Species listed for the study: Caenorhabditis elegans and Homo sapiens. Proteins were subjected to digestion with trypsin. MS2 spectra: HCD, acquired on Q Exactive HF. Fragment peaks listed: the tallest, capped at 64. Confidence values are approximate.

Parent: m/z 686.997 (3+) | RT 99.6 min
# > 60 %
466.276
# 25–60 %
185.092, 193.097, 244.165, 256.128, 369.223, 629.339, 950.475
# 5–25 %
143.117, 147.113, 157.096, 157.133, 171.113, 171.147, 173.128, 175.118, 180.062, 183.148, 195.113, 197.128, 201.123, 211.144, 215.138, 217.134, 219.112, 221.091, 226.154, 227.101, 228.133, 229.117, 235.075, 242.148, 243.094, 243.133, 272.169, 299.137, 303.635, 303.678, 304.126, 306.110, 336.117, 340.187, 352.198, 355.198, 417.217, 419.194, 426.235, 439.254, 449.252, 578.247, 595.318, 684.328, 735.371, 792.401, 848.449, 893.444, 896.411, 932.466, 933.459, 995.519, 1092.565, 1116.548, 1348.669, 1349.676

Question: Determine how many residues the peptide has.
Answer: 18 residues long.

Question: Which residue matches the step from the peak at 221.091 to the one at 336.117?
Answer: They sit 115.026 apart, and that matches aspartate (D) (residue mass 115.027).

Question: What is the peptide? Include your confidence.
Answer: GYDLELSM[Oxidation]ALGTYYPPPR
Match confidence: 99%

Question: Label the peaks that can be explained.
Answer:
175.118: y1
193.097: a2
221.091: b2
242.148: int. ALG
272.169: y2
306.110: int. SM[Oxidation]A
336.117: b3
352.198: y3-NH3
369.223: y3
419.194: int. LSM[Oxidation]A
449.252: y4-NH3
466.276: y4
578.247: b5
629.339: y5
792.401: y6
893.444: y7
932.466: y8-H2O
950.475: y8

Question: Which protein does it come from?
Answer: Helicase MOV-10 (MOV10, Q9HCE1, Homo sapiens), residues 282 to 299.

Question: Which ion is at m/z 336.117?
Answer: What appears at m/z 336.117 is b3, namely the first 3 residues (GYD), charge 1+.